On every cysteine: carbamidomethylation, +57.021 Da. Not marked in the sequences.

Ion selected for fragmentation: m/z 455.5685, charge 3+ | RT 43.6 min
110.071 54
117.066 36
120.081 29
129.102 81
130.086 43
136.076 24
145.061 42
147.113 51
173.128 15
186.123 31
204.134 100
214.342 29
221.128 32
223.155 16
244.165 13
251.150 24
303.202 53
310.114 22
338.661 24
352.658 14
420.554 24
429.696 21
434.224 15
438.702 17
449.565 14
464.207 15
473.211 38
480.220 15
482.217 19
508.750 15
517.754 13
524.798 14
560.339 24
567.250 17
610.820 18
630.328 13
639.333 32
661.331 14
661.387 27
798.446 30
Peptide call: SGGDHLHTGTVVGK, 99%
Elemental formula: C57H93N19O20 | Precursor error: -0.6 ppm | Share of listed intensity explained: 72% | Bond coverage: 10 of 13 | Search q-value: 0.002 | Precursor neutral mass: 1363.684 Da | Termini: one end was not made by the enzyme | Residues whose order the peaks leave open: G3-D4, H5-L6, G9-T10
Annotation:
y2+: 204.134
y1-H2O+: 129.102
imm H: 110.071
y3+: 303.202
y1+: 147.113
y1-NH3+: 130.086
b2+: 145.061
b10-H2O++: 473.211
a2+: 117.066
y13++: 639.333
y2-H2O+: 186.123
y8+: 798.446
y7+: 661.387
y6+: 560.339
int. HL: 251.150
int. GDH: 310.114
b10++: 482.217
y12++: 610.820
b6+: 567.250
int. HL-CO: 223.155
precursor-H2O+++: 449.565
y10++: 524.798
b7++: 352.658
y13-H2O++: 630.328

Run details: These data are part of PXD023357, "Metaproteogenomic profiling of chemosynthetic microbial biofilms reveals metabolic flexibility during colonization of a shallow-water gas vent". Conditions of this sample: organism: microbial mat metagenome (Epsilon- and Gammaproteobacteria); material: filamentous microbial biofilm; setting: shallow-water marine gas vent, about 3 m depth; extract: total protein, Laemmli buffer and urea, in-gel trypsin digest; method: label-free nanoLC-MS/MS, C18, Q Exactive HF, data-dependent acquisition. The peptides result from digestion with trypsin.